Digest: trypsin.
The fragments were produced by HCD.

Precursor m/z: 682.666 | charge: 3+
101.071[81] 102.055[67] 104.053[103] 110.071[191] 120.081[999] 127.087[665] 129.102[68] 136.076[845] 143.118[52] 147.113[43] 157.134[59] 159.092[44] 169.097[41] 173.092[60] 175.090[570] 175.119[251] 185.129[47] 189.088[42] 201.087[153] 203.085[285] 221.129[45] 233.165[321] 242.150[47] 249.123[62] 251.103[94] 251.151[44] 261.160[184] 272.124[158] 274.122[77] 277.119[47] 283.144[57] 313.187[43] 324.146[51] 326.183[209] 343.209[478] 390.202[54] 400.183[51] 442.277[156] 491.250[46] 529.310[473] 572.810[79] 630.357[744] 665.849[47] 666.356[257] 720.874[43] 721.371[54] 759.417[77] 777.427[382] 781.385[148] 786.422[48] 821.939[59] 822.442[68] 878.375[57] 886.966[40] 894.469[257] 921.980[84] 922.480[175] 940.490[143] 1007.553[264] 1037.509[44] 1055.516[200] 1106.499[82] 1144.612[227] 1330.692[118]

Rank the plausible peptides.
1. LFETSENGLDYFTSVPAR 99%

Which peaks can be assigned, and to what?
y1 175.119 | y3 343.209 | y4 442.277 | y5 529.310 | y6 630.357 | y7 777.427 | y8 940.490 | y9 1055.516 | b2 261.160 | b3 390.202 | b4 491.250 | b10 1106.499 | y3-17 326.183 | y7-18 759.417 | y8-18 922.480 | y9-18 1037.509 | a2 233.165 | int. PA 169.097 | int. TS 189.088 | int. FT-28 221.129 | int. FT 249.123 | int. FE 277.119 | int. NGLD 400.183 | immonium E 102.055 | immonium F 120.081 | immonium Y 136.076

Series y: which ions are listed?
y1, y3, y4, y5, y6, y7, y8 and y9.

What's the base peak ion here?
m/z 120.081 corresponds to immonium F, i.e. the immonium ion of phenylalanine.

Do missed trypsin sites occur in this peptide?
Missed cleavages: none.

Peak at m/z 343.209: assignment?
Peak at m/z 343.209, assigned y3: the last 3 residues (PAR), charge 1+.